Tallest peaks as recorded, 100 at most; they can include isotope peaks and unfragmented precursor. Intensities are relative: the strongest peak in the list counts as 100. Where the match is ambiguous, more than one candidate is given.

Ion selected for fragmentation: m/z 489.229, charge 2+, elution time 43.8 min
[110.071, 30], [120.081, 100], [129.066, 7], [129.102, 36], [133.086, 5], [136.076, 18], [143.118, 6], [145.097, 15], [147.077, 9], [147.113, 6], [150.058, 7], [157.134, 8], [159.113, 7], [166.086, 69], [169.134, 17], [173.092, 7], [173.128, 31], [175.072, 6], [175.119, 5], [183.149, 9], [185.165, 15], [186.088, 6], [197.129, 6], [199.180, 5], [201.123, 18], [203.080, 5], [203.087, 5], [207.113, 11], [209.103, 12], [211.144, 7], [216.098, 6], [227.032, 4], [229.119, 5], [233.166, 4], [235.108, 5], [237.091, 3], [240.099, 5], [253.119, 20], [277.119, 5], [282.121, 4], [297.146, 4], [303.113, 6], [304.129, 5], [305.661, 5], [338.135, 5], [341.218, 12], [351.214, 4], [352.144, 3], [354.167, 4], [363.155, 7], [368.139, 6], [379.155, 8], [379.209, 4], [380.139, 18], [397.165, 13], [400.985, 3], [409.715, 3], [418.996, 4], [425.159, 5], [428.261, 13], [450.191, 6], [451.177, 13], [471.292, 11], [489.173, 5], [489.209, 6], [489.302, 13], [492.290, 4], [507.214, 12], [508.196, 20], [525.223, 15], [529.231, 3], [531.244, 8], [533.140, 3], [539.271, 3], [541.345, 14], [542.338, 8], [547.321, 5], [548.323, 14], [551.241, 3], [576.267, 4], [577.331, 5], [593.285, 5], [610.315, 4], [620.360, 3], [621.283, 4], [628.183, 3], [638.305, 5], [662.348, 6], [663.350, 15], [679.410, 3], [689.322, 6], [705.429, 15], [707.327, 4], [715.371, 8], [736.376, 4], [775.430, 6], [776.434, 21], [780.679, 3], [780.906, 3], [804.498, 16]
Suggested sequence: QMHAGISSF (confidence 99%)
Mods: none
Chemical formula: C42H64N12O13S
Calculated monoisotopic mass: 976.4437 Da
Matched intensity: 36%
Bond coverage: 5 of 8
Source protein: AT-rich interactive domain-containing protein 1B (ARID1B, Q8NFD5)
Residues: 893-901
Organism: Homo sapiens
Measured neutral mass: 976.443 Da
Order taken from the database: Q1-H3, A4-G5
Fragment ions: 120.081 [imm. F], 166.086 [y(1)], 110.071 [imm. H], 508.196 [b(5)-NH3], 253.119 [y(2)], 380.139 [b(3)-NH3], 525.223 [b(5)], 397.165 [b(3)], 451.177 [b(4)-NH3], 507.214 [b(5)-H2O], 379.155 [b(3)-H2O], 450.191 [b(4)-H2O], 235.108 [y(2)-H2O], 638.305 [b(6)], 610.315 [a(6)], 621.283 [b(6)-NH3], 707.327 [b(7)-H2O], 354.167 [b(7)-H2O^2], 379.209 [int HAGI]

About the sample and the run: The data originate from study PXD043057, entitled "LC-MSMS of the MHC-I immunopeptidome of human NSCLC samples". The sample material stems from Homo sapiens. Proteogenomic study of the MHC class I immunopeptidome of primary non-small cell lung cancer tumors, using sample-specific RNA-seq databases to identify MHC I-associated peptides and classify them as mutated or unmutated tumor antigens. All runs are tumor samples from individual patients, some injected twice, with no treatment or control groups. Conditions of this sample: material: lung tumor tissue; clinical group: non-small cell lung carcinoma; extract: MHC class I immunoprecipitation (W6/32), eluted peptides. The analysis was done without digesting the sample with a protease. Acquisition was done on orbitrap.